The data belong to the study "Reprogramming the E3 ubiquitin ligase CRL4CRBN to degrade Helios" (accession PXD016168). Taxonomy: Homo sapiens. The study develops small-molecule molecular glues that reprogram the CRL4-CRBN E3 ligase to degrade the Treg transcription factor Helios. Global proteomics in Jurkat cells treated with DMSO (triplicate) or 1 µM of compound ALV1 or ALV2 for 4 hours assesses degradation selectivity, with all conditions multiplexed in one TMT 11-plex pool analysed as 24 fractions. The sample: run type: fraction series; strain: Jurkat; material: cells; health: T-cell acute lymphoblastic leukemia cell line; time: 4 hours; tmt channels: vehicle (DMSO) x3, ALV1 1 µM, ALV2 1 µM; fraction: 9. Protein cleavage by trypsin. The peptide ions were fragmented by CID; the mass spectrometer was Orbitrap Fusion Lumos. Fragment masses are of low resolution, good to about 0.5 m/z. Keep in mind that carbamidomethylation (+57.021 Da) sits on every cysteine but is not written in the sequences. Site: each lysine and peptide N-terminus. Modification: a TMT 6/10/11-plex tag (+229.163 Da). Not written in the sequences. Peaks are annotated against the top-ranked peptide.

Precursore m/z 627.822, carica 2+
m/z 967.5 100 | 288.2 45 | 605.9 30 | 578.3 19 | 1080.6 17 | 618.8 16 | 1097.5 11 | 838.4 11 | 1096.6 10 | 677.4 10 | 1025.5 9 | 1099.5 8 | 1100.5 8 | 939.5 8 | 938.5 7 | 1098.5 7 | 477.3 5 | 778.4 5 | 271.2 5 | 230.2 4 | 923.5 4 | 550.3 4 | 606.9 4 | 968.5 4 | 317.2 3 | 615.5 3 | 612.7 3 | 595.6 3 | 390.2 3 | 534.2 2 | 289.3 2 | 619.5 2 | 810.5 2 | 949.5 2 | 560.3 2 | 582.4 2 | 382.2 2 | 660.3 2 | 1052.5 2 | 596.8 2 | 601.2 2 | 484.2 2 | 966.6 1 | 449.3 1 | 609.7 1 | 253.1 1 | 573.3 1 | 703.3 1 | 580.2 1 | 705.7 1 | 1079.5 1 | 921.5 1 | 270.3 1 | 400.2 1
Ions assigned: 288.2 = y2, 677.4 = y5, 778.4 = y6, 938.5 = y7, 317.2 = b1, 477.3 = b2, 578.3 = b3, 838.4 = b5, 967.5 = b6, 1080.6 = b7, 271.2 = y2-17, 560.3 = b3-18, 949.5 = b6-18, 550.3 = a3, 810.5 = a5, 939.5 = a6, 618.8 = parent-18(2+), 968.5 = b6 M+1
Candidate: SCTPYELR - 0.99
Mods: only the fixed ones | Molecular formula: C51[13C]4H88N13[15N]O17S | Theoretical neutral mass: 1253.6277 Da | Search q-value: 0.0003 | From protein: DNA damage-binding protein 2 (DDB2, Q92466) | Taxon: Homo sapiens | Observed mass: 1253.629 Da | Residues the ladder does not order: P4-Y5